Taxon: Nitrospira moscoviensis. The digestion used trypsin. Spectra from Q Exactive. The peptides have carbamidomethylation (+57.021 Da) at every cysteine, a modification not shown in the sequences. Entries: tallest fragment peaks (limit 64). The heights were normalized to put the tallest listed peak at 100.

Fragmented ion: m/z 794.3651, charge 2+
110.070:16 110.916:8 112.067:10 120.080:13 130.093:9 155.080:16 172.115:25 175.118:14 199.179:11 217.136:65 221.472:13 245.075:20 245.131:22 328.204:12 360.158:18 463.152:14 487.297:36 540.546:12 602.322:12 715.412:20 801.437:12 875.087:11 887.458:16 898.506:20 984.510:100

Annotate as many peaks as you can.
984.510 (y(9)), 217.136 (a(2)), 487.297 (y(4)), 245.131 (b(2)), 715.412 (y(6)), 245.075 (internal DE), 360.158 (b(3)), 887.458 (y(8)), 155.080 (internal PG), 175.118 (y(1)), 602.322 (y(5))

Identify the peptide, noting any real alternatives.
1. MLDEDPGDLDAQLR | firm, 99%